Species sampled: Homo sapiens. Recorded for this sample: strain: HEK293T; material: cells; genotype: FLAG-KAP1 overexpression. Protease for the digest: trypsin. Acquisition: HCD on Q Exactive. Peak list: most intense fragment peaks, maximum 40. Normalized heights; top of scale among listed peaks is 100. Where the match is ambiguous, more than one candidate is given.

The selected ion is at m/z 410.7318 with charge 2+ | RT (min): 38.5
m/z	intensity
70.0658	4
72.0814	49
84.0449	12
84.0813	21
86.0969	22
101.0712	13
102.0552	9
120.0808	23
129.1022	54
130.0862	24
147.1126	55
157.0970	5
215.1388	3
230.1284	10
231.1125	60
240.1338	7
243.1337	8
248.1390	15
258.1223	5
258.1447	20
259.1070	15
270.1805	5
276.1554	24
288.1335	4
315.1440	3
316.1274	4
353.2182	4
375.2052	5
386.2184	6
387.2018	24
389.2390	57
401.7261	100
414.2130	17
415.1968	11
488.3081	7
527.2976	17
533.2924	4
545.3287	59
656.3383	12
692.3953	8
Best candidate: QFGVLEK 99%
Mods: none; Chemical formula: C38H61N9O11; Error: -0.0 ppm; Explained intensity: 84%; Protein's organism: Homo sapiens; Observed mass: 819.449 Da; Order taken from the database: none
Annotated peaks:
* 147.11 = y1
* 276.16 = y2
* 389.24 = y3
* 488.31 = y4
* 545.33 = y5
* 692.40 = y6
* 129.10 = y1-H2O
* 130.09 = y1-NH3
* 258.14 = y2-H2O
* 258.12 = b2-H2O
* 259.11 = b2-NH3
* 315.14 = b3-H2O
* 316.13 = b3-NH3
* 414.21 = b4-H2O
* 415.20 = b4-NH3
* 527.30 = b5-H2O
* 656.34 = b6-H2O
* 101.07 = a1
* 248.14 = a2
* 401.73 = p-H2O++
* 157.10 = internal-GV
* 215.14 = internal-LE-CO
* 243.13 = internal-LE
* 270.18 = internal-GVL
* 72.08 = immonium V
* 84.04 = immonium E-H2O
* 84.08 = immonium K-NH3
* 86.10 = immonium L/I
* 102.06 = immonium E
* 120.08 = immonium F